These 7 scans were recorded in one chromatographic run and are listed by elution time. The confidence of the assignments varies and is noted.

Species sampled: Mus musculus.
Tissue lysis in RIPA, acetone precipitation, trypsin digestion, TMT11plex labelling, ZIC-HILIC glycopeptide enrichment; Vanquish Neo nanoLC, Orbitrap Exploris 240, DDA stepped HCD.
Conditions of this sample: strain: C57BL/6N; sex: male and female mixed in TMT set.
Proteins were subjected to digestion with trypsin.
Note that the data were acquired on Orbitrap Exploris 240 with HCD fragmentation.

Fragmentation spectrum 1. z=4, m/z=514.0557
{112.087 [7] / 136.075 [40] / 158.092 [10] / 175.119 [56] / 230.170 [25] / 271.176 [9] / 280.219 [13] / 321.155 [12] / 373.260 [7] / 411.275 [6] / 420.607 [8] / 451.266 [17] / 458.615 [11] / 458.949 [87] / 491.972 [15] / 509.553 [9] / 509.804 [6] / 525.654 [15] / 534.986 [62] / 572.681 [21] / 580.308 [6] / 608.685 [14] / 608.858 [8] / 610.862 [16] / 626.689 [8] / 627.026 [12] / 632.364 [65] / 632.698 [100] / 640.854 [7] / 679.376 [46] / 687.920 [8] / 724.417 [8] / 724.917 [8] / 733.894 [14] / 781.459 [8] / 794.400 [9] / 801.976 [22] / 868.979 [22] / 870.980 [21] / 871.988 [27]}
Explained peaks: 175.119 is y1 | 451.266 is y3 | 580.308 is y4 | 679.376 is y5 | 794.400 is y6 | 640.854 is y8++ | 733.894 is y9++ | 420.607 is b4+++ | 687.920 is b5++ | 458.949 is b5+++ | 491.972 is b6+++ | 801.976 is b7++ | 534.986 is b7+++ | 572.681 is b8+++ | 158.092 is y1-NH3 | 321.155 is y2-NH3 | 509.553 is p-H2O++++ | 509.804 is p-NH3++++ | 112.087 is imm(R-NH3) | 136.075 is imm(Y) | 230.170 is tag ion
Top hit: (tmt)-K(tmt)WK(tmt)EDVELYR
P(correct): 99%
PTMs: a TMT 6/10/11-plex tag on the N-terminus, a TMT 6/10/11-plex tag on K1 and a TMT 6/10/11-plex tag on K3; Monoisotopic mass: 2052.1976 Da; Precursor mass error: -1.9 ppm; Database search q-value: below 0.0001; Organism: Mus musculus

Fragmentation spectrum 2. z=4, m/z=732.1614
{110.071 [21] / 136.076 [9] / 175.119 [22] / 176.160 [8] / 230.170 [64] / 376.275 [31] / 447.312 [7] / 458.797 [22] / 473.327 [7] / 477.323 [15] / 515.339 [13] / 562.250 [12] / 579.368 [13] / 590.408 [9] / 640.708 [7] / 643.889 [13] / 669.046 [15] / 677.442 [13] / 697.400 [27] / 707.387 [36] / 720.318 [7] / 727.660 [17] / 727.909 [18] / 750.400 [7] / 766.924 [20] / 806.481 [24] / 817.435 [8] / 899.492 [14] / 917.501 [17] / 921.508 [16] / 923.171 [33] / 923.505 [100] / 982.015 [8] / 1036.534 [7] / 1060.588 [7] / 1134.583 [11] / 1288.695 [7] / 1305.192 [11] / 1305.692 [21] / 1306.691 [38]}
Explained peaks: 376.275 is y1 | 477.323 is y2 | 590.408 is y3 | 677.442 is y4 | 806.481 is y5 | 921.508 is y6 | 1036.534 is y7 | 697.400 is y8++ | 458.797 is b4++ | 515.339 is b5++ | 579.368 is b6++ | 643.889 is b7++ | 766.924 is b9++ | 669.046 is b11+++ | 1060.588 is b12++ | 707.387 is b12+++ | 750.400 is b13+++ | 727.660 is p-H2O++++ | 727.909 is p-NH3++++ | 230.170 is tag ion
Top hit: (tmt)-SLK(tmt)ELQEMDK(tmt)DDESLTK(tmt)
P(correct): 99%
PTMs: a TMT 6/10/11-plex tag on the N-terminus, a TMT 6/10/11-plex tag on K3, a TMT 6/10/11-plex tag on K10 and a TMT 6/10/11-plex tag on K17; Monoisotopic mass: 2924.6188 Da; Precursor mass error: -0.8 ppm; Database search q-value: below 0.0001; Organism: Mus musculus

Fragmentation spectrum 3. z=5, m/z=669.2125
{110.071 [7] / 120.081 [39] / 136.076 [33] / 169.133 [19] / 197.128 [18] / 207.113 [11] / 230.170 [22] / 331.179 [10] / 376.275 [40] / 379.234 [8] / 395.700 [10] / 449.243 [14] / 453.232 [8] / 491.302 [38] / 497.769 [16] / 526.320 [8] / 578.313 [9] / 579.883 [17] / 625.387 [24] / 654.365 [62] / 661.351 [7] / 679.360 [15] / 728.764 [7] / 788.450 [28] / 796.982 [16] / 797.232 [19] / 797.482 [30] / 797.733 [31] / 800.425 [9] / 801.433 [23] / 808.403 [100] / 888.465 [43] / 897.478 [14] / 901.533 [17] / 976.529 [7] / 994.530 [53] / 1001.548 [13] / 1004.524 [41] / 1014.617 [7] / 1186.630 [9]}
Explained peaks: no assignments
Top hit: no reliable match
Some peaks fit a peptide that may have been co-isolated: (tmt)-APQVYILPPPAEQLSR, 3+, precursor 670.05. Ions: 526.320 is b3 | 625.387 is b4 | 788.450 is b5 | 800.425 is y7 | 897.478 is y8 | 901.533 is b6 | 994.530 is y9 | 1014.617 is b7

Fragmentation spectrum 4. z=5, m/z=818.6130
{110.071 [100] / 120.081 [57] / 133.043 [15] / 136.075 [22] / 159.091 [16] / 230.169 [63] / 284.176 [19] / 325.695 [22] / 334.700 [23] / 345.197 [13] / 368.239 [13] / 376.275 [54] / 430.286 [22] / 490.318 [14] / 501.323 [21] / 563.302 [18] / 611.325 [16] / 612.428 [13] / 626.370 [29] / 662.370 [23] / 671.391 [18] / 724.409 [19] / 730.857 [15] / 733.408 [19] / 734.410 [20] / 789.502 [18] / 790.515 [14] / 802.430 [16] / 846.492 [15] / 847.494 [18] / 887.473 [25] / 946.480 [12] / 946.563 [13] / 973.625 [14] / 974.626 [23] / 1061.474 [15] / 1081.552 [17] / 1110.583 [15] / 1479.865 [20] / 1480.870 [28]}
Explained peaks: 376.275 is y1 | 626.370 is y3 | 1110.583 is y8 | 501.323 is b3 | 802.430 is b5 | 946.480 is b7 | 110.071 is imm(H) | 120.081 is imm(F) | 133.043 is imm(C(cam)) | 136.075 is imm(Y) | 159.091 is imm(W) | 230.169 is tag ion
Top hit: (tmt)-SALWDSGLDYLHGTGHGVGSFLNVHEGPC(cam)GISYK(tmt)
P(correct): 60%
Likely interfering peptide: (tmt)-DAFVAIVQSVK(tmt), 2+, precursor 818.00. Ions: 563.302 is b3 | 662.370 is b4 | 733.408 is b5 | 789.502 is y5 | 846.492 is b6 | 973.625 is y7

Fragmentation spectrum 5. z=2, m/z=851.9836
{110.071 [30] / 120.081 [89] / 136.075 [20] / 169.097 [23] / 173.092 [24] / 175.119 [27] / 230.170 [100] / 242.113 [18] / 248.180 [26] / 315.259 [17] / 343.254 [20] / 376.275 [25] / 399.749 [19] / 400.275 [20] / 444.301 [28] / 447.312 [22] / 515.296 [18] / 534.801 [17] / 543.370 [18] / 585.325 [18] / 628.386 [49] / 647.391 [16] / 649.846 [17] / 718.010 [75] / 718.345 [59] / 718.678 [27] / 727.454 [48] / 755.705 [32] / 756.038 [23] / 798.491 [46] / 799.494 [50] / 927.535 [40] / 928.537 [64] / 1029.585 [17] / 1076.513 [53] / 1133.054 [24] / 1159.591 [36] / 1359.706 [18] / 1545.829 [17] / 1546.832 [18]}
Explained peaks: no assignments
Top hit: none found

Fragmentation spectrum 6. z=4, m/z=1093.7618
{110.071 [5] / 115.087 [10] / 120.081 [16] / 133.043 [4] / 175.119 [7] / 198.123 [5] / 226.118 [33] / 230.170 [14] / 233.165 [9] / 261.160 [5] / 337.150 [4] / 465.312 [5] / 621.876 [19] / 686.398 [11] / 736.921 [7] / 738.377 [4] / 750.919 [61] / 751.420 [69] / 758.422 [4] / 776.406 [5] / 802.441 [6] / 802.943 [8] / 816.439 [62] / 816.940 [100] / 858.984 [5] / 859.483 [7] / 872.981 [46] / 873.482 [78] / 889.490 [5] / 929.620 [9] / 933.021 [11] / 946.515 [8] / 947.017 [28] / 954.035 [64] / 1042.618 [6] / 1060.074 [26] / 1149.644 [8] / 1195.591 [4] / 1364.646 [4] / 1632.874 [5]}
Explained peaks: 175.119 is y1 | 776.406 is y6 | 889.490 is y7 | 1149.644 is y9 | 954.035 is y14++ | 1060.074 is y16++ | 1364.646 is y21++ | 120.081 is imm(F) | 133.043 is imm(C(cam)) | 230.170 is tag ion
Top hit: (ac)-AEPQPASSGLTDETAFSC(cam)C(cam)SDPDPSTK(tmt)DFLLQQTMLR
P(correct): 60%

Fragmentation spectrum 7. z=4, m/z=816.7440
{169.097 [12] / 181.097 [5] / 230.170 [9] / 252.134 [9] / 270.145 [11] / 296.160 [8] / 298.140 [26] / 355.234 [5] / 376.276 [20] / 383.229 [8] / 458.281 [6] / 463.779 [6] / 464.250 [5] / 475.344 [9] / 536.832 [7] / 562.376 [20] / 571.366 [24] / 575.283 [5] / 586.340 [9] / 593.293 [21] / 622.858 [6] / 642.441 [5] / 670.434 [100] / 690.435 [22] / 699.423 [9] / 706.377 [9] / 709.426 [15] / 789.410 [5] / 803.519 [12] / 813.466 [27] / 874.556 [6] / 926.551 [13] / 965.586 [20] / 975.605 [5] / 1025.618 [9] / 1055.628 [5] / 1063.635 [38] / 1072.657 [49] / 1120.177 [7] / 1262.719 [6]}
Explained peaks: 376.276 is y1 | 1063.635 is y14++ | 709.426 is y14+++ | 1120.177 is y15++ | 586.340 is b4 | 699.423 is b5 | 813.466 is b6 | 926.551 is b7 | 1025.618 is b8 | 230.170 is tag ion
Top hit: (tmt)-VGEALNLVIPFQGK(tmt)PRPQVVWTK(tmt)
P(correct): 90%
PTMs: a TMT 6/10/11-plex tag on the N-terminus, a TMT 6/10/11-plex tag on K14 and a TMT 6/10/11-plex tag on K23; Monoisotopic mass: 3262.9527 Da; Precursor mass error: -1.8 ppm; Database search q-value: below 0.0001; Organism: Mus musculus
Likely interfering peptide: (tmt)-VELVPPTPAEIPTAIQSVK(tmt), 3+, precursor 816.49. Ions: 458.281 is b2 | 475.344 is y2 | 562.376 is y3 | 571.366 is b3 | 670.434 is b4 | 690.435 is y4 | 803.519 is y5 | 874.556 is y6 | 965.586 is b7 | 975.605 is y7 | 1072.657 is y8 | 1262.719 is b10